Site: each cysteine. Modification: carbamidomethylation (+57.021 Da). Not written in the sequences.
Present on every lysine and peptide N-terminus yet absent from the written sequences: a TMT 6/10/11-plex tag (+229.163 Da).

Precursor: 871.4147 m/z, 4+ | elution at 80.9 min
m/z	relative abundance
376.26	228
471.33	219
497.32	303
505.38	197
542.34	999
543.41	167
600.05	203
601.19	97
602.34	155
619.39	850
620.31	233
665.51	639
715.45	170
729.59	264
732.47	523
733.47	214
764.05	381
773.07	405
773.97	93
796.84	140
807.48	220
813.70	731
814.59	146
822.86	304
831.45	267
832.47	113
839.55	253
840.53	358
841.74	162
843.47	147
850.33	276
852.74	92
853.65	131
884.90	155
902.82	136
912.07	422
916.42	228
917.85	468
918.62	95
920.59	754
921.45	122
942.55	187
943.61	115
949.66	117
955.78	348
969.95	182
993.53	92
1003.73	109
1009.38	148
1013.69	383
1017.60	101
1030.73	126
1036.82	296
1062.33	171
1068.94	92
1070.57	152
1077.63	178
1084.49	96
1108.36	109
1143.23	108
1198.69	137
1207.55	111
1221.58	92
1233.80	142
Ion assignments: 376.26 y1 +K | 505.38 y2 +E | 619.39 y3 +N | 732.47 y4 +I | 831.45 y5 +V | 1017.60 y7 +GE | 796.84 y12^2 | 840.53 y13^2 +S | 920.59 y14^2 +C | 969.95 y15^2 +V | 1013.69 y16^2 +S | 1077.63 y17^2 +Q | 1143.23 y18^2 +M | 471.33 b2 +QL | 542.34 b3 +A | 843.47 b6 +PGM[Oxidation] | 942.55 b7 +V | 1070.57 b8 +Q | 1198.69 b9 +Q | 665.51 b10^2 +M | 773.07 b12^2 +QS | 822.86 b13^2 +V | 1003.73 b16^2 +CSD | 1233.80 b20^2 | 715.45 y4-NH3 | 813.70 b13-H2O^2 | 602.34 y3-NH3 or y9^2 | 543.41 b3 isotope | 620.31 y3 isotope | 733.47 y4 isotope | 832.47 y5 isotope | 943.61 b7 isotope
Likeliest peptide: QLAPGM[Oxidation]VQQMQSVCSDCNGEGEVINEK
Reliability: confident
PTMs: oxidation on M6
Formula: C136[13C]8H238N38[15N]2O51S4
Mass error: -1.6 ppm
Intensity explained: 61%
Bonds covered: 19 of 26
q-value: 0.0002
Taxon: Homo sapiens

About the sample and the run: Sample: Homo sapiens. Recorded for this sample: fraction: 17. The protease used was trypsin. Run on Orbitrap Fusion Lumos, fragmented with CID. MS2 resolution: low (0.5 m/z tolerance).